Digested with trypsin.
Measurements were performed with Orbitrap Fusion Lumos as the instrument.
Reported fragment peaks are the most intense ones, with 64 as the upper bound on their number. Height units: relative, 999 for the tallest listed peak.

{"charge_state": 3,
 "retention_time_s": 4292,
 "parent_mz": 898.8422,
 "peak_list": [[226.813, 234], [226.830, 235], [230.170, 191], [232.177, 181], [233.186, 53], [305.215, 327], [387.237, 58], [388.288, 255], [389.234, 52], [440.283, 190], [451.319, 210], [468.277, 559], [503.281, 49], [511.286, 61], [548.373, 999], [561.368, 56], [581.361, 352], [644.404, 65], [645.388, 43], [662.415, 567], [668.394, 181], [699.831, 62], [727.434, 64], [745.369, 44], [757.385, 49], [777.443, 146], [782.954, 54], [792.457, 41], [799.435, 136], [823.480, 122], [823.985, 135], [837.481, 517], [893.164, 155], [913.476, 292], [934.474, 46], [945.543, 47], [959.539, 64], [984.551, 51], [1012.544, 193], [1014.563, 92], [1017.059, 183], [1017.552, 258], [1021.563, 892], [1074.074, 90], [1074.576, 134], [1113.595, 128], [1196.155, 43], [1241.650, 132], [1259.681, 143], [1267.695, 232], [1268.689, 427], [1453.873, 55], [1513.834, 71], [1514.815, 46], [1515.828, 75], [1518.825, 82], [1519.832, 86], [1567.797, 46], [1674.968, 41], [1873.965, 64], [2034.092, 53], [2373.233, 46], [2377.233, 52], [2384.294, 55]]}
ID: (tmtpro)-YISMNVTQK(tmtpro)PFDNPK(tmtpro)
Chance of being right: 99%
Molecular formula: C104[13C]21H199N23[15N]6O33S
Monoisotopic mass: 2693.5032 Da
Mass error: +0.6 ppm
Explained intensity: 65%
Cleavages seen: 13 of 14
Order taken from the database: P10-F11
Assigned peaks: {"intact tag": 305.215, "a1": 440.283, "y1": 451.319, "b1": 468.277, "y6++": 511.286, "y2": 548.373, "internal-QK(tmtpro)": 561.368, "b2": 581.361, "y3-H2O": 644.404, "y3-NH3": 645.388, "y3": 662.415, "b3": 668.394, "y7++": 727.434, "y4": 777.443, "y8-NH3++": 782.954, "internal-K(tmtpro)PFD": 792.457, "b4": 799.435, "b9++": 837.481, "p-NH3+++": 893.164, "b5": 913.476, "b11++": 959.539, "a6": 984.551, "b6": 1012.544, "b12++": 1017.059, "y6": 1021.563, "b13++": 1074.074, "b13++ iso1": 1074.576, "b7": 1113.595, "b8": 1241.650, "y7": 1453.873}